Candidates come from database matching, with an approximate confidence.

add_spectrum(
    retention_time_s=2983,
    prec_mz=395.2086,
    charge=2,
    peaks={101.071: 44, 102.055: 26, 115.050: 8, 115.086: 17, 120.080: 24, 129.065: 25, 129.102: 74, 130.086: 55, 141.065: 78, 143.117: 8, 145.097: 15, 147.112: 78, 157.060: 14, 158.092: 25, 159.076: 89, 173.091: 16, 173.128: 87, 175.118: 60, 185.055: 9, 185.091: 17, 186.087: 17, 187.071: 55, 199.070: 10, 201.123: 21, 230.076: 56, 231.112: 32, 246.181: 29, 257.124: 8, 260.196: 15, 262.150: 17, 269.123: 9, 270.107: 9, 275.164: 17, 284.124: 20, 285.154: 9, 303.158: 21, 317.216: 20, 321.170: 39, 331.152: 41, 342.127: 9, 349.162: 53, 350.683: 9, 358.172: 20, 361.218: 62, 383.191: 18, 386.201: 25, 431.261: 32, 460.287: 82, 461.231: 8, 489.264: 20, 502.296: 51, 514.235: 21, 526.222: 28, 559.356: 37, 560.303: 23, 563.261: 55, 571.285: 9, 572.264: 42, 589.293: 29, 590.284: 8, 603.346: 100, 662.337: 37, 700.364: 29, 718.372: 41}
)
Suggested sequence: ADTANAVK
P(correct): 0.99
Modifications: none | Theoretical neutral mass: 788.4028 Da | Cleavages seen: 7 of 7 | Protein: Phosphomannomutase (rfbB, Q06951) | Residues: 230-237
Fragment matches: 129.102 is y1-H2O, 130.086 is y1-NH3, 147.112 is y1, 159.076 is a2, 187.071 is b2, 246.181 is y2, 257.124 is int(ANA), 270.107 is b3-H2O, 285.154 is int(NAV), 317.216 is y3, 350.683 is y7-H2O^2+, 358.172 is int(TANA), 386.201 is p-H2O^2+, 431.261 is y4, 502.296 is y5, 526.222 is b6-H2O, 603.346 is y6, 700.364 is y7-H2O, 718.372 is y7

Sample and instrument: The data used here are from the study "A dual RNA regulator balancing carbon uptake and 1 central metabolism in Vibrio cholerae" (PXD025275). This sample is of Vibrio cholerae O1 biovar El Tor str. N16961 origin. Anti-FLAG co-immunoprecipitation from mid-log LB cultures; SP3 cleanup, reduction, alkylation, trypsin digestion; nanoLC on Acclaim PepMap C18 (50 cm) coupled to Q Exactive Plus; Proteome Discoverer SequestHT search. The sample: material: cell lysate immunoprecipitate; genotype: wild type with SPA-tagged vcdP over-expression plasmid; treatment: anti-FLAG pull-down; medium: LB; time: mid-log phase. Digestion was done with trypsin. Tandem mass spectra were obtained on Q Exactive Plus by means of HCD fragmentation.